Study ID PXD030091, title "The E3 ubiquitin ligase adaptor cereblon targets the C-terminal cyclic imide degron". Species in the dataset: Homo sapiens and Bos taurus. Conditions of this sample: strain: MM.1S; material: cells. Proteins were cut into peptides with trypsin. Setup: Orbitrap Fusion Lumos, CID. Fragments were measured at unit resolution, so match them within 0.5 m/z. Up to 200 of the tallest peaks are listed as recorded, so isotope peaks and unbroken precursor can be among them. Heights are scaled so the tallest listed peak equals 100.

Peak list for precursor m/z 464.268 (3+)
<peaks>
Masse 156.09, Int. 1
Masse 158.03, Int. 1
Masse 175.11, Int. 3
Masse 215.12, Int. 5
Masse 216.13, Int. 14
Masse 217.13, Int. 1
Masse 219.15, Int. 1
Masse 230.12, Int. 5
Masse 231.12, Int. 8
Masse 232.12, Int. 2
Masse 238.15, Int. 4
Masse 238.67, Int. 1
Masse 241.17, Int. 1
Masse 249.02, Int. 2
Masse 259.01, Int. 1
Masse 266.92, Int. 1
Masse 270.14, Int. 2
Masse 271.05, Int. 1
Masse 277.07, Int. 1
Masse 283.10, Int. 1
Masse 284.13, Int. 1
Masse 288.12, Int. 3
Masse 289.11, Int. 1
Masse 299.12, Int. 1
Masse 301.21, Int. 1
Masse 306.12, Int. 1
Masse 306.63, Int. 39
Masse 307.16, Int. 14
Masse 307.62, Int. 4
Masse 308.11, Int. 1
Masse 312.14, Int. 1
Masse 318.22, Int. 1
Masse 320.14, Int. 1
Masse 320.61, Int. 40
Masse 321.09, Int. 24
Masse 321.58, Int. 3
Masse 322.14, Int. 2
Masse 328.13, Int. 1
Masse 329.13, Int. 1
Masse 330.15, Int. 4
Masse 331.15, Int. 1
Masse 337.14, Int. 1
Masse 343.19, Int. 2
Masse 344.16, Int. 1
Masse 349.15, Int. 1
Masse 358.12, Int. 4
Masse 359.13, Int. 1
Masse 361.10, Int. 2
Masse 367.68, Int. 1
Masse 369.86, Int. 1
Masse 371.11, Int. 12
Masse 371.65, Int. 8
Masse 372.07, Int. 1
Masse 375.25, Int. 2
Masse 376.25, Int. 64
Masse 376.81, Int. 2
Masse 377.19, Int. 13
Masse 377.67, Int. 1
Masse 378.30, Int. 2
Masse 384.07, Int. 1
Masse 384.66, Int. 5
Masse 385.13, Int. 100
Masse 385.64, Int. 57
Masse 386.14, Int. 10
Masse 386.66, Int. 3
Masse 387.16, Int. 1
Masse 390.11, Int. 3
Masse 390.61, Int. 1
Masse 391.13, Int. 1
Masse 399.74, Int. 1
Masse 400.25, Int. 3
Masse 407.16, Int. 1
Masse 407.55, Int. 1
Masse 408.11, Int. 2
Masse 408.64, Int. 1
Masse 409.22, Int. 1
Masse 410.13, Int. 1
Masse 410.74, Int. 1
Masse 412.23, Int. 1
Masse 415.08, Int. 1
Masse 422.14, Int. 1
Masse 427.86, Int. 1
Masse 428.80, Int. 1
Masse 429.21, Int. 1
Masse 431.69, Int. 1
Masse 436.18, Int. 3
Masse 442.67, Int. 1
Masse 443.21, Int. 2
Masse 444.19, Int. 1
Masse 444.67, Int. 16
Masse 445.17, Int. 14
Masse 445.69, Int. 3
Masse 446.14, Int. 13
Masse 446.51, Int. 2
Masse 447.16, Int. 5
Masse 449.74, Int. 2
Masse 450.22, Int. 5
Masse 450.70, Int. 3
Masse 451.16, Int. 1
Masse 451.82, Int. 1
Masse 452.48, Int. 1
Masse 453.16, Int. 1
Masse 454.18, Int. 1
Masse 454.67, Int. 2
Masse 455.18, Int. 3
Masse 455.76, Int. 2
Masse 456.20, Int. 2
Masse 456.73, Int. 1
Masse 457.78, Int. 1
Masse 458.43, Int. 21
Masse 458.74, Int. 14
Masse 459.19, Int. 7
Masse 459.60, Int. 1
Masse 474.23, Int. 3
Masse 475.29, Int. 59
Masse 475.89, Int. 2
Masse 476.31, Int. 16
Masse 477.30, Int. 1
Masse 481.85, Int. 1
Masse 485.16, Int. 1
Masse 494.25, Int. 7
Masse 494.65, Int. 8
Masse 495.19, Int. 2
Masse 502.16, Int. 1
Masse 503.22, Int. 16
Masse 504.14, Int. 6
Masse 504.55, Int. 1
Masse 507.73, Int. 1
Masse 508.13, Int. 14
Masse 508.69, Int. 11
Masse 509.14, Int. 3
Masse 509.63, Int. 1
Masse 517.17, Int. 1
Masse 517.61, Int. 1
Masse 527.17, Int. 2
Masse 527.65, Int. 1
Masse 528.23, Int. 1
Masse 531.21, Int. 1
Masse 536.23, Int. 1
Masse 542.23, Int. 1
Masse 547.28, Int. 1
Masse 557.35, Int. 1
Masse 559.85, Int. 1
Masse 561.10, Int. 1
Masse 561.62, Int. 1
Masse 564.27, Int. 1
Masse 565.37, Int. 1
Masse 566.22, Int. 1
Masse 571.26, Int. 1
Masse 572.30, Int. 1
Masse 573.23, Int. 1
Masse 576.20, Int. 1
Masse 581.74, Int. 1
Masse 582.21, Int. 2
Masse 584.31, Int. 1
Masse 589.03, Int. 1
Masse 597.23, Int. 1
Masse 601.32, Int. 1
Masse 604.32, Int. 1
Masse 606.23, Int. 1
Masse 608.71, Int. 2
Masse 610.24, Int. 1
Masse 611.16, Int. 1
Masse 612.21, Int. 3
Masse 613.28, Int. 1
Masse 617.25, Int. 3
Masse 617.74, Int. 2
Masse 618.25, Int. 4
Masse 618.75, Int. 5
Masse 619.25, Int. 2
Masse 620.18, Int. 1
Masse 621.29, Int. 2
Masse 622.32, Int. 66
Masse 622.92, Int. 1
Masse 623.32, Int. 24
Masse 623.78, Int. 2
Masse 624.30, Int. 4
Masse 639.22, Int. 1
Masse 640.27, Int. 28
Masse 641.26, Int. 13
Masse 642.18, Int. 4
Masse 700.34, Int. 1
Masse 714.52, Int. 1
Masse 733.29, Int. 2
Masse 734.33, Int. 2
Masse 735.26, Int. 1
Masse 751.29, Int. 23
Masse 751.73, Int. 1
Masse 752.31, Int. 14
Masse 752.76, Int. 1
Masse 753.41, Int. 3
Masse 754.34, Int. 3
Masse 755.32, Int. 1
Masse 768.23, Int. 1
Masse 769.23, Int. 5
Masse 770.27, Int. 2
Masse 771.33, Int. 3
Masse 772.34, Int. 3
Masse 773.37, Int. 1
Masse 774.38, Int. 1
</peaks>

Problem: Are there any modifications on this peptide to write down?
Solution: Yes. To be listed: a TMT 6/10/11-plex tag on the N-terminus, carbamidomethylation on C1 and a TMT 6/10/11-plex tag on K7.

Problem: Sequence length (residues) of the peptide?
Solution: Its length is 7 residues.

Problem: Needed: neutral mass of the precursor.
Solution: First m/z − 1.00728, then × 3: 1389.782 Da.

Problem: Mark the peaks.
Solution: y_1 +K[+229.1629] 376.25; y_2 +V 475.29; y_3 +F 622.32; y_5 2+ +HE 444.67; b_1 +[+229.1629]-C[+57.0215] 390.11; b_2 +L 503.22; b_3 +H 640.27; b_3 2+ 320.61; b_4 +E 769.23; b_4 2+ 385.13; b_5 2+ +F 458.74; b_6 2+ +V 508.13; b_4-H2O or y_4 751.29; b_2 isotope 504.14; b_3 isotope 641.26; b_4 isotope 770.27

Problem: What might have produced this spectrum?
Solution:
1) [+229.1629]-C[+57.0215]LHEFVK[+229.1629], 0.99